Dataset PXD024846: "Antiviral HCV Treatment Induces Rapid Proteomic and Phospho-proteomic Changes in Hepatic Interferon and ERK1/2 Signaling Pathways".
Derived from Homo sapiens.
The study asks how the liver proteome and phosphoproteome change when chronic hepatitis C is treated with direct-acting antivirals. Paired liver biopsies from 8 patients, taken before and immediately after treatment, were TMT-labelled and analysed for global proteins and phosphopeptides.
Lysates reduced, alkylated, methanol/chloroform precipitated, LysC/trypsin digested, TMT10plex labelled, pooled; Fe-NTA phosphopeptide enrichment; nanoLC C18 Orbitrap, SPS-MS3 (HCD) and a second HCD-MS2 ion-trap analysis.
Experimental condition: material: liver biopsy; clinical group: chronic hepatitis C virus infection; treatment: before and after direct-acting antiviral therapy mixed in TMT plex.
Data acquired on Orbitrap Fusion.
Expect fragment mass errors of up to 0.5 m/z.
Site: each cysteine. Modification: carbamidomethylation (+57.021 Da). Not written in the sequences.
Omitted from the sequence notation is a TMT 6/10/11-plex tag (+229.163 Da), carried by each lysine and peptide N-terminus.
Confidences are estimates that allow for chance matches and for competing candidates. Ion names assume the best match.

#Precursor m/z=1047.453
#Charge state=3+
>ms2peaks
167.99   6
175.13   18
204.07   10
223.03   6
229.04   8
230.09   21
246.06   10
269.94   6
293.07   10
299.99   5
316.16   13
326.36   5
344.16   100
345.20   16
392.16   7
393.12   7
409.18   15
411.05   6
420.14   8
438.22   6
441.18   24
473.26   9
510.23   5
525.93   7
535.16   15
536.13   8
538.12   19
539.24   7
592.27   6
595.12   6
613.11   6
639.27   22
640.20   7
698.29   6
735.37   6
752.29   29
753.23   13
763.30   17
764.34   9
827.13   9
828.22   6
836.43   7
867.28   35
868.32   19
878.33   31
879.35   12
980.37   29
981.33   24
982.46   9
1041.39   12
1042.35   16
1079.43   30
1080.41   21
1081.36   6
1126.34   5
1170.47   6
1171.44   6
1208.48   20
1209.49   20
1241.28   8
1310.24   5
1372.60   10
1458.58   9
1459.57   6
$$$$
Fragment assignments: 344.16 -> b1, 867.28 -> y7, 878.33 -> b6, 1079.43 -> y9, 980.37 -> y8, 752.29 -> y6, 441.18 -> b2, 639.27 -> y5, 1080.41 -> y9 M+1, 1208.48 -> y10, 538.12 -> y4, 868.32 -> y7 M+1, 175.13 -> y1, 763.30 -> b5, 409.18 -> y3, 753.23 -> y6 M+1, 316.16 -> a1, 879.35 -> b6 M+1, 1041.39 -> b7, 1372.60 -> b10, 246.06 -> y2, 827.13 -> y13++, 764.34 -> b5 M+1, 229.04 -> y2-NH3, 539.24 -> y4 M+1, 836.43 -> b13-H3PO4++, 392.16 -> y3-NH3, 640.20 -> y5 M+1, 1170.47 -> b8, 510.23 -> a3
Sequence: NPPPQDYESDDDS[Phospho]YEVLDLTEYAR
Confidence: about even
Alternative assignments: NPPPQDYES[Phospho]DDDSYEVLDLTEYAR - about even
The peaks do not settle the modification site.
Protein: FUN14 domain-containing protein 1 (FUNDC1, Q8IVP5)
Location: 5-28
Species: Homo sapiens